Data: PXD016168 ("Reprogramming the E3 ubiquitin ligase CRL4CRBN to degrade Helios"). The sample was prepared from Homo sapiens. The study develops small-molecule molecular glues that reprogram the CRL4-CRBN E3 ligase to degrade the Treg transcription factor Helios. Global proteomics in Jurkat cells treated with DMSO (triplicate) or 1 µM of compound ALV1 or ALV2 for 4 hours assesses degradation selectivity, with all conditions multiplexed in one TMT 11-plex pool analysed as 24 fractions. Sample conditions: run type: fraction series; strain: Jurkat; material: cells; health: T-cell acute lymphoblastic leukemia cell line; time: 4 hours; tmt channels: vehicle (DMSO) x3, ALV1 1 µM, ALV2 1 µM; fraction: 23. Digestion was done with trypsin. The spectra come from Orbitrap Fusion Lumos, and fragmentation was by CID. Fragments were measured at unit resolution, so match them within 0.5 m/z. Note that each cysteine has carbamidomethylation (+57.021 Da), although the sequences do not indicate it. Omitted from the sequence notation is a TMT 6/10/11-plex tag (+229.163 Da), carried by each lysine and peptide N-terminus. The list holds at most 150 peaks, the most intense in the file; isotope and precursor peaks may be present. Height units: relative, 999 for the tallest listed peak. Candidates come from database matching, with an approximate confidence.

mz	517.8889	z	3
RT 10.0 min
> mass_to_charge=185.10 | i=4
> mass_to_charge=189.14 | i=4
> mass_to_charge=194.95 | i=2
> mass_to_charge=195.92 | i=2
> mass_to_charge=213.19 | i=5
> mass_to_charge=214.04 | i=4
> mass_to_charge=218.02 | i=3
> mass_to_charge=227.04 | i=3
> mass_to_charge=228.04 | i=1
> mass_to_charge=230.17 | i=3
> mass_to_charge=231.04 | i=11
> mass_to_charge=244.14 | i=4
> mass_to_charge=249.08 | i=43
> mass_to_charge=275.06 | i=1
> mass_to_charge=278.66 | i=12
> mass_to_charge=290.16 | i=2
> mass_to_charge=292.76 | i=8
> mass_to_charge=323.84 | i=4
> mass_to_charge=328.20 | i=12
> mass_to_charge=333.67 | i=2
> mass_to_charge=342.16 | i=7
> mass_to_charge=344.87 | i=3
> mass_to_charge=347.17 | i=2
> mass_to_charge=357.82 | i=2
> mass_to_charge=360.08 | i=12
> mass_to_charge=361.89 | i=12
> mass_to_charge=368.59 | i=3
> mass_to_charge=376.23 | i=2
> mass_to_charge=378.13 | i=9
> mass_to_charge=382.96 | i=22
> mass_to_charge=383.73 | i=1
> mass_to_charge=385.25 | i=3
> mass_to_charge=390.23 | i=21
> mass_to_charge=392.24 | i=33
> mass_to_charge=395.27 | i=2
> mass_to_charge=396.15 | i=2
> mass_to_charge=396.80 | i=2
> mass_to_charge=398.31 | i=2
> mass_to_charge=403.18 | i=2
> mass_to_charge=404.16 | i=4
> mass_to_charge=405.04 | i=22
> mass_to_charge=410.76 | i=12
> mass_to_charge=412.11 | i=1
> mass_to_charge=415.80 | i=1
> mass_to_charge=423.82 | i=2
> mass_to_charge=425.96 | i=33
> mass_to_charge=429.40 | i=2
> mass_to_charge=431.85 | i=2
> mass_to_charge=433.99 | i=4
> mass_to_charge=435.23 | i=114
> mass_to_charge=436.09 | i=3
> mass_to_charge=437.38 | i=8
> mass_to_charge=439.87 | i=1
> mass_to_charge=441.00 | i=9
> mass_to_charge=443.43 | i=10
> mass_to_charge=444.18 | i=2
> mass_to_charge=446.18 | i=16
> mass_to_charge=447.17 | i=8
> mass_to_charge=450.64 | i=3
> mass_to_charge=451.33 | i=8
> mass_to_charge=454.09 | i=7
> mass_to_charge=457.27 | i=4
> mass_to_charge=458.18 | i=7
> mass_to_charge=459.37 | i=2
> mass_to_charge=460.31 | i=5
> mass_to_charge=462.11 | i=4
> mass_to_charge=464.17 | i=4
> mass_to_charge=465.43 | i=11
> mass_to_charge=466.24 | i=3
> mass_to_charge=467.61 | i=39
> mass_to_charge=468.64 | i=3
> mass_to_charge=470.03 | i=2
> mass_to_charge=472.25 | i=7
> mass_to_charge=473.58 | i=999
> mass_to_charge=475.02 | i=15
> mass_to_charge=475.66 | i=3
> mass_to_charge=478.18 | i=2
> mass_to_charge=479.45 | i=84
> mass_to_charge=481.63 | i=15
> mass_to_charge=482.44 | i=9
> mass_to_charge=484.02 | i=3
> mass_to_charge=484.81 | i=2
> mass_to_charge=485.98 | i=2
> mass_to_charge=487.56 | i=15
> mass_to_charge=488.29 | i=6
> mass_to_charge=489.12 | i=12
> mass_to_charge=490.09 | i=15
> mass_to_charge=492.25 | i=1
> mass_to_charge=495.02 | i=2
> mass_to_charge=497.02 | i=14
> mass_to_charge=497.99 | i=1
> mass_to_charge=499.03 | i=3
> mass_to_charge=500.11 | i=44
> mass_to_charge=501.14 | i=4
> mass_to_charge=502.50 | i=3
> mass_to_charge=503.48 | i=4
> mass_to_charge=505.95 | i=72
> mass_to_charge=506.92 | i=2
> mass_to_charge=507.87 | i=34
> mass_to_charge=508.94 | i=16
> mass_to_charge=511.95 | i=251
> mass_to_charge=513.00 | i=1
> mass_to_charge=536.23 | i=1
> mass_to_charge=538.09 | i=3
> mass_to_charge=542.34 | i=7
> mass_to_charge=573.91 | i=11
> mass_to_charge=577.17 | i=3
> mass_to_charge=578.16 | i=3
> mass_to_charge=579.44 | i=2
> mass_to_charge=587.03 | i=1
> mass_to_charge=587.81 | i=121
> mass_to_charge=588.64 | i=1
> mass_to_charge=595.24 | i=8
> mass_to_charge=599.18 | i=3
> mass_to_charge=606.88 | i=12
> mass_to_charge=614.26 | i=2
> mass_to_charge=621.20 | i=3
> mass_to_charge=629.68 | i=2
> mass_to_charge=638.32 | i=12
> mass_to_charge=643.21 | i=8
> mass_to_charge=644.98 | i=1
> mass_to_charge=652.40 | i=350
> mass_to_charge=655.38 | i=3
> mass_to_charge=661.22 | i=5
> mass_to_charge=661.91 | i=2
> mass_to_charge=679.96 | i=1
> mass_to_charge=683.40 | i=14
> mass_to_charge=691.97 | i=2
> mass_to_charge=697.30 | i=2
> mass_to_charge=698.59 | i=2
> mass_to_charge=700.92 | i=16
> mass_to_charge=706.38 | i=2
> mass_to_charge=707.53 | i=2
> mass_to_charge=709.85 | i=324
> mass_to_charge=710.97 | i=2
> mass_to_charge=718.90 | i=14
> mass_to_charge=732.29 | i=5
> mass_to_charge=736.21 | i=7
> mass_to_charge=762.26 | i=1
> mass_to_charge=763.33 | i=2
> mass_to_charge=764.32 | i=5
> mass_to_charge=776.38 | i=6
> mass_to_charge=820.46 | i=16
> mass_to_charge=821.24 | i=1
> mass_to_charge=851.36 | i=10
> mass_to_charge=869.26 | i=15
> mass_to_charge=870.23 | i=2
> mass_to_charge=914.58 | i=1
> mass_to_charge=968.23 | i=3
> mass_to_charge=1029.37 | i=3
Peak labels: 249.08 y2; 435.23 y7++; 390.23 b1; 479.45 b6++; 507.87 b7++; 587.81 b8++; 392.24 b8+++; 652.40 b9++; 709.85 b10++; 473.58 b10+++; 511.95 p-H2O+++
Proposed peptide: CPPVHHGCEDD (0.99)
Mods: only the fixed ones; Precursor mass error: +0.2 ppm; Cleavages seen: 7 of 10; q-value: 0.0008; Source protein: Protocadherin Fat 1 (FAT1, Q14517); Location: 3787-3797; Precursor neutral mass: 1550.645 Da; Stretches of unproven order: P2-V4